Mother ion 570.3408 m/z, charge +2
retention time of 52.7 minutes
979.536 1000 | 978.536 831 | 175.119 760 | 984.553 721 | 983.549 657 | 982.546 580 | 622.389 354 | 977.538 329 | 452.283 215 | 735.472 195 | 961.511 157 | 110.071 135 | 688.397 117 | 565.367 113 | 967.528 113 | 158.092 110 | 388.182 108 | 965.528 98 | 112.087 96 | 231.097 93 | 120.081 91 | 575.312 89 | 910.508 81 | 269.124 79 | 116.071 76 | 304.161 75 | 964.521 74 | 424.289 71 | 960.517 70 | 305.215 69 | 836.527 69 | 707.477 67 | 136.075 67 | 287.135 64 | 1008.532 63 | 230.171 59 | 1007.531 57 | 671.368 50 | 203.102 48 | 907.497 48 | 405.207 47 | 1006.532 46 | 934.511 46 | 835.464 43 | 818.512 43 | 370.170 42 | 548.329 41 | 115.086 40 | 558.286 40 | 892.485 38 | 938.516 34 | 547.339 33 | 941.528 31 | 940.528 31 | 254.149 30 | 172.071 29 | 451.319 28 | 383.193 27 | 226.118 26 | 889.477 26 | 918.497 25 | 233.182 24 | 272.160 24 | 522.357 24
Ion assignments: 112.087 imm(R-NH3) | 120.081 imm(F) | 158.092 y1-NH3 | 175.119 y1 | 254.149 int(GLT-H2O) | 272.160 int(GLT) | 287.135 y2-NH3 | 304.161 y2 | 305.215 tag ion | 388.182 y3-NH3 | 405.207 y3 | 424.289 a1 | 452.283 b1 | 558.286 y5-NH3 | 565.367 b2 | 575.312 y5 | 622.389 b3 | 671.368 y6-NH3 | 688.397 y6 | 707.477 a4 | 735.472 b4 | 818.512 b5-H2O | 836.527 b5
Peptide call: (+304.21)-FLGLTER
Probability: 0.99
Also possible: none
Modified residues: a TMTpro tag on the N-terminus
Formula: C46[13C]7H87N11[15N]2O14
Monoisotopic mass: 1138.6671 Da
Mass error: -0.0 ppm
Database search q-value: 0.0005
Protein: Epoxide hydrolase 1 (EPHX1, P07099)
Species: Homo sapiens
Neutral mass: 1138.667 Da
Order not fixed by the main ion series: none

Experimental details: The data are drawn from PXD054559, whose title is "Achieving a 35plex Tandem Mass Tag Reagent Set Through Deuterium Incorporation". The sample originates from Homo sapiens. Sample details: material: cells. Protein cleavage by trypsin. The peptide ions were fragmented by HCD.